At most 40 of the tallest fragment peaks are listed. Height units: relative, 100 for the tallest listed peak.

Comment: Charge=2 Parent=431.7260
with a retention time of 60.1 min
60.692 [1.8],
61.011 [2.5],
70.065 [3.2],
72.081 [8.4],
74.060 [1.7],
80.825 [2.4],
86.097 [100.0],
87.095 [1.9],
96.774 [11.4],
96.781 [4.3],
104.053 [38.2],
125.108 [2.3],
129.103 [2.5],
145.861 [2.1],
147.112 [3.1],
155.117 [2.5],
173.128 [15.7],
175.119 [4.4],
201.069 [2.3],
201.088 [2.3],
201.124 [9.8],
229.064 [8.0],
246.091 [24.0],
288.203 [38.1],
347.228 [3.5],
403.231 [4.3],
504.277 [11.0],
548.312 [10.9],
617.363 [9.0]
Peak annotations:
86.097,imm(L/I)
104.053,imm(M)
288.203,y2
246.091,b2
504.277,y4
617.363,y5
229.064,b2-NH3
175.119,y1
403.231,y3
74.060,imm(T)
Putative peptide: MNITDIR, 0.99
Matched intensity: 72% | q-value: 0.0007 | Protein match: Cysteine desulfurase SufS (sufS, O32164) | Residues: 1-7 | Order taken from the database: M1-N2

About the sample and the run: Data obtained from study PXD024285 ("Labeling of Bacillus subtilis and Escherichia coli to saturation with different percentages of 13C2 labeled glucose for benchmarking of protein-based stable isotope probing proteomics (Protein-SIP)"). Organisms in this study: Escherichia coli and Bacillus subtilis subsp. subtilis 6051-HGW. Digestion of the proteins employed trypsin. Precursors were fragmented using HCD; instrument: Q Exactive Plus.